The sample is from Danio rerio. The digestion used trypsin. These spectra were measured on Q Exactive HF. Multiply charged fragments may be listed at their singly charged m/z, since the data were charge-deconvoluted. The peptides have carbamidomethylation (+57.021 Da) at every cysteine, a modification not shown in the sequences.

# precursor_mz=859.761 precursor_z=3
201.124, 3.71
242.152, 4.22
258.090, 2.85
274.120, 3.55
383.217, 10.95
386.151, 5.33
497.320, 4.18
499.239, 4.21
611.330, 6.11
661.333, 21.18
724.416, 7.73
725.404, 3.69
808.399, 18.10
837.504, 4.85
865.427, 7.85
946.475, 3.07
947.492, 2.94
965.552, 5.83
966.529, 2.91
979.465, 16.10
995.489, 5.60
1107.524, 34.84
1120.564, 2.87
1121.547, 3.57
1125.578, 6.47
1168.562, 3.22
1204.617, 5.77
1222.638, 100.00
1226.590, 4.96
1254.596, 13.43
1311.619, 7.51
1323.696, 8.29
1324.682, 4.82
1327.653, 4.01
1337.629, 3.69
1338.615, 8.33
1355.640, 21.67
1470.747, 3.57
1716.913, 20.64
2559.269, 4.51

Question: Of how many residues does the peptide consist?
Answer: It has 21 residues.

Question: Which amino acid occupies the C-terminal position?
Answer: Arginine, R.

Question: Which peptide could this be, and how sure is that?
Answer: RFEEVFGNQFTPCQLLLDHAR (99%)

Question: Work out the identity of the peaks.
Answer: internal QL 242.152, internal PC 258.090, y3 383.217, internal PCQ 386.151, internal PCQL 499.239, y5 611.330, b5 661.333, y6 724.416, internal PCQLLL 725.404, b6 808.399, y7 837.504, b7 865.427, y8 965.552, b8 979.465, b9 1107.524, y9 1125.578, y10-H2O 1204.617, y10 1222.638, b10 1254.596, y11 1323.696, a11 1327.653, b11-H2O 1337.629, b11-NH3 1338.615, b11 1355.640, y12 1470.747

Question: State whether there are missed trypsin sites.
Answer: The missed-cleavage count is 1, with no cut after R1.